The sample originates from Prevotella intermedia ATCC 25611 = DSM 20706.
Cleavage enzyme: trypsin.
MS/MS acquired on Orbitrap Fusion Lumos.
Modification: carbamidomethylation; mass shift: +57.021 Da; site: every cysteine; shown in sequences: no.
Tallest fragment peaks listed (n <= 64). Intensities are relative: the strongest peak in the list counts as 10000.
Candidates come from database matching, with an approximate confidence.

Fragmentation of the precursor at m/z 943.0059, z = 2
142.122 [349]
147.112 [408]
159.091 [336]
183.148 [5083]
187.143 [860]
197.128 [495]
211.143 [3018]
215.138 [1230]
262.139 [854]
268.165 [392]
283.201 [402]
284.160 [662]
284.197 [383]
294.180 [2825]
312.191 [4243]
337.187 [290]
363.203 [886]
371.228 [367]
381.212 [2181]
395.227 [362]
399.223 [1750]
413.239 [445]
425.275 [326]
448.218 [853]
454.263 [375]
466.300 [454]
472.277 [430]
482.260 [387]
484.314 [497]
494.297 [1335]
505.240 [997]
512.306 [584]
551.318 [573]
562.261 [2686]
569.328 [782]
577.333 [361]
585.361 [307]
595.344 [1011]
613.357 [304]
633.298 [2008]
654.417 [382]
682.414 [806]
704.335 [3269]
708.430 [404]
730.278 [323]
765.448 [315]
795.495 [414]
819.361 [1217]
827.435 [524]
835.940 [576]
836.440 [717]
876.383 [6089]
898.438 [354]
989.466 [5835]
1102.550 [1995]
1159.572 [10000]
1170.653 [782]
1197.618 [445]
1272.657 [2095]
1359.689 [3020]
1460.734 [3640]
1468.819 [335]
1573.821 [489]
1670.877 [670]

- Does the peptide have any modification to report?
  The answer is no.

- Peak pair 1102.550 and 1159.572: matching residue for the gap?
  The separation is 57.022, consistent with glycine (G) at residue mass 57.021.

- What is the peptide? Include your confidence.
  LTPITSIGIIGDAAGGWDK
Estimated probability: 99%

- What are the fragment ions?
  147.112 [y1], 262.139 [y2], 448.218 [y3], 505.240 [y4], 562.261 [y5], 633.298 [y6], 704.335 [y7], 819.361 [y8], 876.383 [y9], 989.466 [y10], 1102.550 [y11], 1159.572 [y12], 1272.657 [y13], 1359.689 [y14], 1460.734 [y15], 1573.821 [y16], 1670.877 [y17], 835.940 [y17^2], 215.138 [b2], 312.191 [b3], 425.275 [b4], 613.357 [b6], 197.128 [b2-H2O], 294.180 [b3-H2O], 595.344 [b6-H2O], 708.430 [b7-H2O], 765.448 [b8-H2O], 187.143 [a2], 284.197 [a3], 585.361 [a6], 183.148 [PI-CO internal], 211.143 [PI internal], 371.228 [SIGI internal], 399.223 [PITS internal], 413.239 [TPIT internal], 512.306 [PITSI internal], 569.328 [PITSIG internal], 159.091 [Imm-W], 836.440 [y17^2 13C]

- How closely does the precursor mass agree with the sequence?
  m/z calculated: 943.0069. Resulting error: -1.1 ppm.